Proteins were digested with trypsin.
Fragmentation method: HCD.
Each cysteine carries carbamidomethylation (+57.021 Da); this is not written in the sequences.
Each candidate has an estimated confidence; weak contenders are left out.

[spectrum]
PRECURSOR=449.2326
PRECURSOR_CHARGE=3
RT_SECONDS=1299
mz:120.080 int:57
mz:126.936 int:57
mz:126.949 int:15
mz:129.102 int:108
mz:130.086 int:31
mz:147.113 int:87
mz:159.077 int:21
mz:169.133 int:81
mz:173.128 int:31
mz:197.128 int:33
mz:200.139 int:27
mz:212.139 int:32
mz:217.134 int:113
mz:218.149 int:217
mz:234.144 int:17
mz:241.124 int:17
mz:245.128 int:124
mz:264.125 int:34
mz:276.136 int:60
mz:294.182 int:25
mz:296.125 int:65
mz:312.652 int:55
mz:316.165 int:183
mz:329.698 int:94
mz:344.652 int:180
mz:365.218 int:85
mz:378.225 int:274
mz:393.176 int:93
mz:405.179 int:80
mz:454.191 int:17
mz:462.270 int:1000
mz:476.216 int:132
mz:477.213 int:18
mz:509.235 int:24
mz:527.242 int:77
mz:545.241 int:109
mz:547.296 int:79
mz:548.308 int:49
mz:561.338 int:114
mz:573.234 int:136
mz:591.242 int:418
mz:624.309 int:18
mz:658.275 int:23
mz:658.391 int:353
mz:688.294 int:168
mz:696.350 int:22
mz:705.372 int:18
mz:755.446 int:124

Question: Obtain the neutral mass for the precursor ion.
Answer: 1344.676 Da, from (m/z − 1.00728) × 3.

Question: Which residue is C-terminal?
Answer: K, lysine.

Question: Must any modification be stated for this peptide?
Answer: Yes - oxidation on M1.

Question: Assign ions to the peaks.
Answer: 147.113 is y1 +K; 218.149 is y2 +A; 365.218 is y3 +F; 462.270 is y4 +P; 561.338 is y5 +V; 658.391 is y6 +P; 329.698 is y6^2; 755.446 is y7 +P; 378.225 is y7^2; 276.136 is b2 +M[+15.9949]K; 405.179 is b3 +E; 476.216 is b4 +A; 591.242 is b5 +D; 296.125 is b5^2; 688.294 is b6 +P; 344.652 is b6^2; 393.176 is b7^2 +P; 129.102 is y1-H2O; 130.086 is y1-NH3; 200.139 is y2-H2O; 212.139 is b2-CH4SO; 527.242 is b5-CH4SO; 573.234 is b5-H2O; 169.133 is int PV-CO; 197.128 is int PV; 217.134 is int PF-CO; 245.128 is int PF; 294.182 is int PPV; 316.165 is int PFA; 120.080 is F immonium

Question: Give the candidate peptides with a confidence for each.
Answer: M[+15.9949]KEADPPVPFAK (99%)

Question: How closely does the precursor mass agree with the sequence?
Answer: The calculated value is m/z 449.2322, and the resulting error is +0.9 ppm.

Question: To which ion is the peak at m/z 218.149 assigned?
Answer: Identity of m/z 218.149: y2 - the last 2 residues (AK), charge 1+.

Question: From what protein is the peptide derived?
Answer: Protein disulfide-isomerase (PDIA4, A0A2B4RUX0), residues 114 to 125.

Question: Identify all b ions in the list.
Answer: b2, b3, b4, b5, b6 and b7.